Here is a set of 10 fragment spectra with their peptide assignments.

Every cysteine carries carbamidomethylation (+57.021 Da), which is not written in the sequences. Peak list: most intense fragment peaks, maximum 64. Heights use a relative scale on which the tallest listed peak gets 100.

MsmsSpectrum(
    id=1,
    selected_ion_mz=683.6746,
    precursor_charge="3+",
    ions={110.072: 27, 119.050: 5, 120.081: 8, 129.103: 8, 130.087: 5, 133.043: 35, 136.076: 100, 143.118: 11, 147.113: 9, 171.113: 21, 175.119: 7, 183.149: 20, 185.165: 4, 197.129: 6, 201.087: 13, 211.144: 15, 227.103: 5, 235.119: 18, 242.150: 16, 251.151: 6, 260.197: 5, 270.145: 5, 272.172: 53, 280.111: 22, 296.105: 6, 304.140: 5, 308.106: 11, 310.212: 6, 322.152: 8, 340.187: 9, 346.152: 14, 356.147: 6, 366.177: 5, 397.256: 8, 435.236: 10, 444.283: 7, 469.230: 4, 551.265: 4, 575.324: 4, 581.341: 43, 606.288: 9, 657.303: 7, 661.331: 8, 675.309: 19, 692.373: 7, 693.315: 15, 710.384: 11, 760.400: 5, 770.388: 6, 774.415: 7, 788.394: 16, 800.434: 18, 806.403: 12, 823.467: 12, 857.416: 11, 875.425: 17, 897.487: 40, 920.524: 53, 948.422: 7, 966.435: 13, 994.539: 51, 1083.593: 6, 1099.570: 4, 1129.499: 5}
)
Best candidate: HPEELSLCYPLEPSHLK
ID confidence: 99%
Next best: none
Peak annotations: 110.07 = imm H; 129.10 = y1-H2O; 130.09 = y1-NH3; 133.04 = imm C(cam); 136.08 = imm Y; 147.11 = y1; 183.15 = internal PL-CO; 211.14 = internal PL; 227.10 = internal PE; 235.12 = b2; 251.15 = internal HL; 260.20 = y2; 304.14 = internal PSH-H2O; 322.15 = internal PSH; 340.19 = internal PLE; 346.15 = b3-H2O; 356.15 = internal PEE; 397.26 = y3; 435.24 = internal PSHL; 469.23 = internal PEEL; 581.34 = y5; 606.29 = b5; 661.33 = internal PLEPSH; 675.31 = b6-H2O; 692.37 = y6-H2O; 693.32 = b6; 710.38 = y6; 788.39 = b7-H2O; 806.40 = b7; 823.47 = y7; 920.52 = y8; 948.42 = b8-H2O; 966.44 = b8; 1083.59 = y9; 1129.50 = b9

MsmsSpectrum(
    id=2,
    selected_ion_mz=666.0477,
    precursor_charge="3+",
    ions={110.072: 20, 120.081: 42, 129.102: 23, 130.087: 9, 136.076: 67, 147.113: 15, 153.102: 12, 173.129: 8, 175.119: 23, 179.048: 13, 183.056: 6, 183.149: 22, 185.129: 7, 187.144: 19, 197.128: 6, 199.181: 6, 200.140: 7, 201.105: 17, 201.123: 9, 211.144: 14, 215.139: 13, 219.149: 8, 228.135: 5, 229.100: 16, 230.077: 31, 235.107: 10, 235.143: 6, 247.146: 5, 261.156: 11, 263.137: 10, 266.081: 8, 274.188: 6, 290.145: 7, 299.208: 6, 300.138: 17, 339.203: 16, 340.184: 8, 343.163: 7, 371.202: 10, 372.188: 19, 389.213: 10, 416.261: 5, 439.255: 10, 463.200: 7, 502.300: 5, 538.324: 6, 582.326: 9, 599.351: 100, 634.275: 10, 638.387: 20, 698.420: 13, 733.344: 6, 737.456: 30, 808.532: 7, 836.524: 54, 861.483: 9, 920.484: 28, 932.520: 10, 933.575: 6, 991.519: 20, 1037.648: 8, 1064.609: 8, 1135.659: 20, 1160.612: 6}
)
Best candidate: KGIPIEVVPMAYVPIQNK
ID confidence: 99%
Next best: none
Peak annotations: 129.10 = y1-H2O; 130.09 = y1-NH3; 136.08 = imm Y; 147.11 = y1; 183.15 = internal IP-CO; 197.13 = internal VP; 201.11 = internal PM-CO; 211.14 = internal IP; 229.10 = internal PM; 235.11 = internal AY; 235.14 = internal YV-CO; 261.16 = y2; 263.14 = internal YV; 299.21 = b3; 300.14 = internal PMA; 339.20 = internal PIQ; 340.18 = internal PIE; 371.20 = y3-H2O; 372.19 = y3-NH3; 389.21 = y3; 439.26 = internal PIEV; 463.20 = internal PMAY; 502.30 = y4; 538.32 = internal PIEVV; 582.33 = y5-NH3; 599.35 = y5; 638.39 = b6; 698.42 = y6; 737.46 = b7; 808.53 = a8; 836.52 = b8; 861.48 = y7; 932.52 = y8; 933.58 = b9; 1064.61 = b10; 1135.66 = b11; 1160.61 = y10

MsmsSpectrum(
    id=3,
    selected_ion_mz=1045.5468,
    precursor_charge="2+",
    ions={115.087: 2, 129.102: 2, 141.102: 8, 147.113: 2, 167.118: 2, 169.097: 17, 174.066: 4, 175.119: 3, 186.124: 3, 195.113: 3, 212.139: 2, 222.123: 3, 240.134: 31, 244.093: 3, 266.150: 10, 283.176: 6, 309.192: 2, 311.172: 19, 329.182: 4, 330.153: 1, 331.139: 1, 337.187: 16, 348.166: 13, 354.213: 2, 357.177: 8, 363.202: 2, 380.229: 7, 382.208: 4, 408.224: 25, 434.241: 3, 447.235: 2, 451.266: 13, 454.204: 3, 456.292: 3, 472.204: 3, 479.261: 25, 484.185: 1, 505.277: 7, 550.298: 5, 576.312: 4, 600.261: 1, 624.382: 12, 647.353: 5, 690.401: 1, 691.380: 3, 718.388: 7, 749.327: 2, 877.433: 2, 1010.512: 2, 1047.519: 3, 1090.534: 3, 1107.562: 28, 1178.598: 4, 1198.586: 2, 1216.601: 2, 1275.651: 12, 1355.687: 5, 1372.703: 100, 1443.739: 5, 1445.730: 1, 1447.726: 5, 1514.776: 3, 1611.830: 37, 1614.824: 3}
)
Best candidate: APAPAAPAAPPAPPCEPAPLAR
ID confidence: 99%
Next best: none
Peak annotations: 141.10 = a2; 167.12 = internal PP-CO; 169.10 = b2; 175.12 = y1; 195.11 = internal PP; 212.14 = a3; 222.12 = b3-H2O; 240.13 = b3; 266.15 = internal PAP; 309.19 = a4; 311.17 = internal APAA; 337.19 = b4; 363.20 = internal PPAP; 380.23 = a5; 408.22 = b5; 434.24 = internal PAAPP; 451.27 = a6; 456.29 = y4; 479.26 = b6; 484.19 = internal PPCE; 505.28 = internal PAPAAP; 576.31 = b7; 624.38 = y6; 647.35 = b8; 718.39 = b9; 1010.51 = y9; 1090.53 = y10-NH3; 1107.56 = y10; 1178.60 = y11; 1275.65 = y12; 1355.69 = y13-NH3; 1372.70 = y13; 1443.74 = y14; 1514.78 = y15; 1611.83 = y16

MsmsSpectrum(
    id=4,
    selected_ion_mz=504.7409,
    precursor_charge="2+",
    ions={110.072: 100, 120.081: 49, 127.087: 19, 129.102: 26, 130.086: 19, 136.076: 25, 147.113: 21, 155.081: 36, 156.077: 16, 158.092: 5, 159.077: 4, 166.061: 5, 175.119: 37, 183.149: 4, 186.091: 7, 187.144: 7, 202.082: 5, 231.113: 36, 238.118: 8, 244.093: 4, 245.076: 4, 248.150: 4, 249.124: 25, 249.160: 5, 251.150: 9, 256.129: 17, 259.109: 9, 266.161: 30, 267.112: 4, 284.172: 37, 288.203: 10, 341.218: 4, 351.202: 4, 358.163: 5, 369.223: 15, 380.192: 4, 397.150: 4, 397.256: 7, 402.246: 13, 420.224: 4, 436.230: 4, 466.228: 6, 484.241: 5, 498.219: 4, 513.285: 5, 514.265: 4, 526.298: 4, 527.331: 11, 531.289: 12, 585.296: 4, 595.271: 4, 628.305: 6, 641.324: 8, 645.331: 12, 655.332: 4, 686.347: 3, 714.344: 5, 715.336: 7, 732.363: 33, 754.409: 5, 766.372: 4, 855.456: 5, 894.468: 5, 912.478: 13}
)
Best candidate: EFSNENIR
ID confidence: 99%
Next best: none
Peak annotations: 120.08 = imm F; 158.09 = y1-NH3; 175.12 = y1; 249.12 = a2; 259.11 = b2-H2O; 288.20 = y2; 402.25 = y3; 514.27 = y4-NH3; 531.29 = y4; 628.31 = y5-NH3; 645.33 = y5; 715.34 = y6-NH3; 732.36 = y6

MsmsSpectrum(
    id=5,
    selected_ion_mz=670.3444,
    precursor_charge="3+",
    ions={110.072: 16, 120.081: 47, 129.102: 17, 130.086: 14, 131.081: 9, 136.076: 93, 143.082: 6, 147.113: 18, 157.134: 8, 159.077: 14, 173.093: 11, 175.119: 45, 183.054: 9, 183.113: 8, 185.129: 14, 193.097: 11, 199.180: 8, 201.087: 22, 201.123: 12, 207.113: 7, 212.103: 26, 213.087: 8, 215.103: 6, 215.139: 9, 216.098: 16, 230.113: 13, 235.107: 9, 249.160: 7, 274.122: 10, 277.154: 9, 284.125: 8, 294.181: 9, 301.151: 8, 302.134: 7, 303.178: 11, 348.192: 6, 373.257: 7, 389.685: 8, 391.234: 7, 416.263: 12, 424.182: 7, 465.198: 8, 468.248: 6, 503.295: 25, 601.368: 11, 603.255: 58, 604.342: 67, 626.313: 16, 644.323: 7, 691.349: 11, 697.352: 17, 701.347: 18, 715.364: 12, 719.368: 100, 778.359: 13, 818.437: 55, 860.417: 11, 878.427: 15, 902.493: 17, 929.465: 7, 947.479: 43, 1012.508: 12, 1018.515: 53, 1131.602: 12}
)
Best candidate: ASAAETLAYLAEVDTSLQR
ID confidence: 99%
Next best: none
Peak annotations: 131.08 = a2; 136.08 = imm Y; 143.08 = internal AA; 157.13 = internal LA-CO; 159.08 = b2; 173.09 = internal AE-CO; 175.12 = y1; 183.11 = internal SL-H2O; 185.13 = internal LA; 201.09 = internal AE; 201.12 = internal SL; 207.11 = internal AY-CO; 212.10 = b3-H2O; 215.10 = internal VD; 215.14 = internal TL; 230.11 = b3; 235.11 = internal AY; 249.16 = internal YL-CO; 277.15 = internal YL; 284.13 = internal AET-H2O; 301.15 = b4; 302.13 = internal AET; 303.18 = y2; 348.19 = internal LAY; 416.26 = y3; 503.30 = y4; 604.34 = y5; 626.31 = b7-H2O; 644.32 = b7; 697.35 = b8-H2O; 715.36 = b8; 719.37 = y6; 818.44 = y7; 860.42 = b9-H2O; 878.43 = b9; 929.47 = y8-H2O; 947.48 = y8; 1018.52 = y9; 1131.60 = y10

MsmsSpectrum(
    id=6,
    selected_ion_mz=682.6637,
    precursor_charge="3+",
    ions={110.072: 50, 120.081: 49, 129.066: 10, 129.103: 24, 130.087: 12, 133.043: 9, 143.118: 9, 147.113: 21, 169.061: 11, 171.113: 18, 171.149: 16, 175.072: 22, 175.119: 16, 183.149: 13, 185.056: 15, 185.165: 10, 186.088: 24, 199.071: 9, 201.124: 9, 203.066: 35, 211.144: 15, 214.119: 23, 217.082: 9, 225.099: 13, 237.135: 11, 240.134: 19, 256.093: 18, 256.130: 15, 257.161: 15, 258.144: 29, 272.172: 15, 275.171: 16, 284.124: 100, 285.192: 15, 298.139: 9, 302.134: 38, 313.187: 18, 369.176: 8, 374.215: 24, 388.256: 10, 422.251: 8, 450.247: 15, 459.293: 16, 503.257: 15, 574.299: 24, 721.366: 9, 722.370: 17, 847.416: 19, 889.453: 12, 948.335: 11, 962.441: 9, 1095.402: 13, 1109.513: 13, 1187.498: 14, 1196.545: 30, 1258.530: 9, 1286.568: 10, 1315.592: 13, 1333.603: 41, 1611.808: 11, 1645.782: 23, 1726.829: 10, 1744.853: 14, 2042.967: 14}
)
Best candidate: DSVVGGVVHSFDGSEDALQK
ID confidence: 99%
Next best: none
Peak annotations: 110.07 = imm H; 120.08 = imm F; 129.10 = y1-H2O; 130.09 = y1-NH3; 147.11 = y1; 175.07 = a2; 185.06 = b2-H2O; 199.07 = internal SE-H2O; 203.07 = b2; 214.12 = internal VGG; 217.08 = internal SE; 225.10 = internal HS; 237.14 = internal VH; 257.16 = y2-H2O; 258.14 = y2-NH3; 275.17 = y2; 284.12 = b3-H2O; 302.13 = b3; 313.19 = internal ALQ; 388.26 = y3; 459.29 = y4; 847.42 = y8; 962.44 = y9; 1109.51 = y10; 1196.55 = y11; 1315.59 = y12-H2O; 1333.60 = y12; 1645.78 = y16; 1726.83 = y17-H2O; 1744.85 = y17

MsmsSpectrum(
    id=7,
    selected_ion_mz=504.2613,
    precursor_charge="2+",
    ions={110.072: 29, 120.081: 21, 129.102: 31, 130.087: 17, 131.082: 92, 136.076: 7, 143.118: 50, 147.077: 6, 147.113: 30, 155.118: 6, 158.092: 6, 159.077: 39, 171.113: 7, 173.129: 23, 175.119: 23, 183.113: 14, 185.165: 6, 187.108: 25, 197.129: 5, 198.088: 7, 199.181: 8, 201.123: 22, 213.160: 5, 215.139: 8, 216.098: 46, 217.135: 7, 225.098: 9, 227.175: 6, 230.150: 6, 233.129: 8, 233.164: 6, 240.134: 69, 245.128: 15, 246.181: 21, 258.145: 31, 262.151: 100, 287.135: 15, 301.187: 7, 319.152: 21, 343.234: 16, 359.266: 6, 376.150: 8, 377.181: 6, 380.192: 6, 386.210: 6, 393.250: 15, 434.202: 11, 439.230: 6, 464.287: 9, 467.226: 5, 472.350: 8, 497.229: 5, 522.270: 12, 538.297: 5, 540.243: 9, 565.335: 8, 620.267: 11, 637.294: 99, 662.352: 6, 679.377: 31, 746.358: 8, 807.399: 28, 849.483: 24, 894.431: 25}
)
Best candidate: LSGLPYDSR
ID confidence: 99%
Next best: none
Peak annotations: 136.08 = imm Y; 143.12 = internal GL-CO; 158.09 = y1-NH3; 171.11 = internal GL; 173.13 = a2; 175.12 = y1; 183.11 = b2-H2O; 201.12 = b2; 230.15 = a3; 240.13 = b3-H2O; 245.13 = y2-NH3; 258.15 = b3; 262.15 = y2; 319.15 = y5 2+; 376.15 = internal PYD; 377.18 = y3; 540.24 = y4; 620.27 = y5-NH3; 637.29 = y5; 807.40 = y7; 894.43 = y8

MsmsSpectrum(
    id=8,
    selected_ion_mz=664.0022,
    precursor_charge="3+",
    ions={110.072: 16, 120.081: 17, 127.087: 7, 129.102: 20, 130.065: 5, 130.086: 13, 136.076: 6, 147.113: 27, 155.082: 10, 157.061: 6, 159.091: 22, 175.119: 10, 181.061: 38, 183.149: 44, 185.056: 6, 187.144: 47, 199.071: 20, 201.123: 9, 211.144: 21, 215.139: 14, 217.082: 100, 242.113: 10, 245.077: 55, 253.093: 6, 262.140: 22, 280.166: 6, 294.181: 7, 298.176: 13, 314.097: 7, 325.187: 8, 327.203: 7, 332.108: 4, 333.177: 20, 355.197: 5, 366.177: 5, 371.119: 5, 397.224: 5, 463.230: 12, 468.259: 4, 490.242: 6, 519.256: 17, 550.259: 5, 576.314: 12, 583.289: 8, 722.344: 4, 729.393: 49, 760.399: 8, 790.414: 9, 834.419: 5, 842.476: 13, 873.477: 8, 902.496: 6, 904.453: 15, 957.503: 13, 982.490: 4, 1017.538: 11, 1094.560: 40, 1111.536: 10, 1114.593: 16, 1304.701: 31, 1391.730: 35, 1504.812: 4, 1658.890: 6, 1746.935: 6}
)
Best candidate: DESGPISPLHDIPLWADK
ID confidence: 99%
Next best: none
Peak annotations: 110.07 = imm H; 127.09 = internal GP-CO; 129.10 = y1-H2O; 130.09 = y1-NH3; 147.11 = y1; 155.08 = internal GP; 159.09 = imm W; 183.15 = internal PI-CO; 201.12 = internal IS; 211.14 = internal PI; 217.08 = a2; 242.11 = internal SGP; 245.08 = b2; 253.09 = internal HD; 262.14 = y2; 280.17 = internal PIS-H2O; 298.18 = internal PIS; 314.10 = b3-H2O; 332.11 = b3; 333.18 = y3; 355.20 = internal SGPI; 366.18 = internal LHD; 371.12 = b4-H2O; 397.22 = internal PLW; 463.23 = internal PLHD; 468.26 = internal PLWA; 519.26 = y4; 576.31 = internal PLHDI; 583.29 = internal PLWAD; 729.39 = y6; 842.48 = y7; 957.50 = y8; 1094.56 = y9; 1304.70 = y11; 1391.73 = y12; 1504.81 = y13; 1658.89 = y15

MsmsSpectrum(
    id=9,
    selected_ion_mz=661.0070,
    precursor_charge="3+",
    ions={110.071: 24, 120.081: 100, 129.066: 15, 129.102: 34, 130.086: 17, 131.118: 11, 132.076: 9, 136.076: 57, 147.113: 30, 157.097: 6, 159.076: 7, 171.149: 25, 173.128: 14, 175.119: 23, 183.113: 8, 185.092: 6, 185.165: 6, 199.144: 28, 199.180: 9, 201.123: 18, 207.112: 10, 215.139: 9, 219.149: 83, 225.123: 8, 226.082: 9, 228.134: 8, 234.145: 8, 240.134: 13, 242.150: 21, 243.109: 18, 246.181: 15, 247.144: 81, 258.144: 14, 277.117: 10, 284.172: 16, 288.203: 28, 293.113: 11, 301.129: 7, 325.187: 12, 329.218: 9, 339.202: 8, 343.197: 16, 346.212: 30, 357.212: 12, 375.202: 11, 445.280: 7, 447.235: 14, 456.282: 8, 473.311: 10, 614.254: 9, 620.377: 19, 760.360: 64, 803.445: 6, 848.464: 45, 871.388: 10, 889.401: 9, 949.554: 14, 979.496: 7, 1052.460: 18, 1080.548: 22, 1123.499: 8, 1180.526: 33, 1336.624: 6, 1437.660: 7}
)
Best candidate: VFVVVTGVGAYEPSEYHK
ID confidence: 99%
Next best: none
Peak annotations: 110.07 = imm H; 120.08 = imm F; 129.07 = internal GA; 129.10 = y1-H2O; 130.09 = y1-NH3; 136.08 = imm Y; 147.11 = y1; 157.10 = internal GV; 159.08 = internal TG; 171.15 = internal VV-CO; 173.13 = internal VT-CO; 183.11 = internal VT-H2O; 185.09 = internal PS; 199.14 = internal VV; 201.12 = internal VT; 219.15 = a2; 228.13 = internal VGA; 240.13 = internal VTG-H2O; 247.14 = b2; 258.14 = internal VTG; 284.17 = y2; 293.11 = internal YE; 301.13 = internal YH; 346.21 = b3; 357.21 = internal VVTG; 445.28 = b4; 447.24 = y3; 614.25 = internal PSEYH; 760.36 = y6; 871.39 = y7-H2O; 889.40 = y7; 1052.46 = y8; 1123.50 = y9; 1180.53 = y10; 1336.62 = y12; 1437.66 = y13

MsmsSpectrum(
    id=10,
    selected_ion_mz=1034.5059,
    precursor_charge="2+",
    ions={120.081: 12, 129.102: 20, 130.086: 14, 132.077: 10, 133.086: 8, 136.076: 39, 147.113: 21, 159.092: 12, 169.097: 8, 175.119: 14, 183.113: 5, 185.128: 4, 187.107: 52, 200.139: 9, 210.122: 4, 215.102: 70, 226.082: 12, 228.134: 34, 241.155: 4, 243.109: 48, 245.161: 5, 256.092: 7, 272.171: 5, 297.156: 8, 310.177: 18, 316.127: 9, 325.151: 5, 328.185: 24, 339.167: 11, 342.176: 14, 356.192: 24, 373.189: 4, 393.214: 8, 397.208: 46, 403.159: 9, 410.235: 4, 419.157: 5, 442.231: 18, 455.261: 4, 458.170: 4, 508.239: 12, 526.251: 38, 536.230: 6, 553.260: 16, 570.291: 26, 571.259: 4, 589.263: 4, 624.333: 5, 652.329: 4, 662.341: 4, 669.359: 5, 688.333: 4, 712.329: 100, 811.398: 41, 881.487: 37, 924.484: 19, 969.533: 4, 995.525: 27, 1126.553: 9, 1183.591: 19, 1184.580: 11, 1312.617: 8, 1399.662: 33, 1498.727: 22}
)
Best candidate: DVLNQVSEGMALVWESYK
ID confidence: 99%
Next best: none
Peak annotations: 129.10 = y1-H2O; 130.09 = y1-NH3; 136.08 = imm Y; 147.11 = y1; 159.09 = imm W; 185.13 = internal AL; 187.11 = a2; 200.14 = internal LN-CO; 215.10 = b2; 228.13 = internal LN; 243.11 = internal NQ; 310.18 = y2; 316.13 = internal WE; 328.19 = b3; 342.18 = internal NQV; 356.19 = internal LNQ; 373.19 = internal GMAL; 397.21 = y3; 403.16 = internal WES; 442.23 = b4; 455.26 = internal VLNQ; 508.24 = y4-H2O; 526.25 = y4; 553.26 = b5-NH3; 570.29 = b5; 652.33 = b6-NH3; 669.36 = b6; 712.33 = y5; 811.40 = y6; 924.48 = y7; 995.53 = y8; 1126.55 = y9; 1183.59 = y10; 1312.62 = y11; 1399.66 = y12; 1498.73 = y13

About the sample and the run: The study covers Spodoptera frugiperda and Trichoplusia ni. The peptides result from digestion with trypsin. The software merged each recognised isotope cluster into one peak at charge 1.